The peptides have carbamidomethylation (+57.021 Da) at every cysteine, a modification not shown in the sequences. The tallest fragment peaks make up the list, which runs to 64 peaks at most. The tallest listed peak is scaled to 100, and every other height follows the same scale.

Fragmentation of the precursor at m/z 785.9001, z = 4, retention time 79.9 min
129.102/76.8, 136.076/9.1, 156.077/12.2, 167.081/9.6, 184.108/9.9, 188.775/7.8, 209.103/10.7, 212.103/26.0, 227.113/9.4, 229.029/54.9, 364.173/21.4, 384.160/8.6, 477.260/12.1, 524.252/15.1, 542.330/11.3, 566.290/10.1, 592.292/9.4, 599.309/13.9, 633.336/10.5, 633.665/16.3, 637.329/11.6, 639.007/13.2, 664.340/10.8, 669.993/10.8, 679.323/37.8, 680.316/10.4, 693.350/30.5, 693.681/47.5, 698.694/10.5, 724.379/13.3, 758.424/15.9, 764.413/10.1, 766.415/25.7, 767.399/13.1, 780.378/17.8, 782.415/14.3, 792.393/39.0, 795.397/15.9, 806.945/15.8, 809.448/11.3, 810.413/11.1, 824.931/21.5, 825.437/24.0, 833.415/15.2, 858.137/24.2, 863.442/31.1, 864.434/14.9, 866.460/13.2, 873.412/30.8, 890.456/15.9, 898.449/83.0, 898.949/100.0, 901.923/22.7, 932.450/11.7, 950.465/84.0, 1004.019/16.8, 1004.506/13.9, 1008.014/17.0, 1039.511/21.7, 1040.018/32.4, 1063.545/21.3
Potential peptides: {"KKVADALTNAVAHVDDM(ox)PNALSALSDLHAH": "secure, 99%"}
Modified residues: oxidation on M17 | Formula: C134H218N40O45S | Theoretical neutral mass: 3139.5720 Da | Precursor mass error: -0.2 ppm | Share of listed intensity explained: 62% | Cleavages seen: 15 of 29 | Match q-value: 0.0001 | Protein match: Hemoglobin subunit alpha (HBA1, P69905) | Residues: 61-90 | Species: Homo sapiens | Observed mass: 3139.571 Da | Residues whose order the peaks leave open: V3-D5, A6-D16, P18-N19
Fragment matches:
129.102/76.8 (b2++), 136.076/9.1 (n/a), 156.077/12.2 (y1), 167.081/9.6 (n/a), 184.108/9.9 (internal-PN-CO), 188.775/7.8 (n/a), 209.103/10.7 (y2-H2O), 212.103/26.0 (internal-PN), 227.113/9.4 (y2), 229.029/54.9 (n/a), 364.173/21.4 (y3), 384.160/8.6 (n/a), 477.260/12.1 (y4), 524.252/15.1 (n/a), 542.330/11.3 (b5), 566.290/10.1 (n/a), 592.292/9.4 (y5), 599.309/13.9 (b17+++), 633.336/10.5 (n/a), 633.665/16.3 (n/a), 637.329/11.6 (n/a), 639.007/13.2 (n/a), 664.340/10.8 (y13-H2O++), 669.993/10.8 (n/a), 679.323/37.8 (y6), 680.316/10.4 (n/a), 693.350/30.5 (b20+++), 693.681/47.5 (b20+++ iso1), 698.694/10.5 (n/a), 724.379/13.3 (n/a), 758.424/15.9 (b15-H2O++), 764.413/10.1 (n/a), 766.415/25.7 (n/a), 767.399/13.1 (n/a), 780.378/17.8 (n/a), 782.415/14.3 (n/a), 792.393/39.0 (y7), 795.397/15.9 (n/a), 806.945/15.8 (n/a), 809.448/11.3 (n/a), 810.413/11.1 (n/a), 824.931/21.5 (b16++), 825.437/24.0 (b16++ iso1), 833.415/15.2 (n/a), 858.137/24.2 (n/a), 863.442/31.1 (y8), 864.434/14.9 (n/a), 866.460/13.2 (n/a), 873.412/30.8 (n/a), 890.456/15.9 (n/a), 898.449/83.0 (b17++), 898.949/100.0 (b17++ iso1), 901.923/22.7 (n/a), 932.450/11.7 (y9-H2O), 950.465/84.0 (y9), 1004.019/16.8 (b19++), 1004.506/13.9 (n/a), 1008.014/17.0 (n/a), 1039.511/21.7 (b20++), 1040.018/32.4 (b20++ iso1), 1063.545/21.3 (y10)

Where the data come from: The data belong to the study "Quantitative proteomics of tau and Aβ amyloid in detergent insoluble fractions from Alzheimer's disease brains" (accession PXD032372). Sample: Homo sapiens. Sample conditions: material: frontal cortex; clinical group: Alzheimer's disease. Proteolysis: Lys-N. Peptides were fragmented with HCD and the spectra were recorded on Orbitrap Eclipse.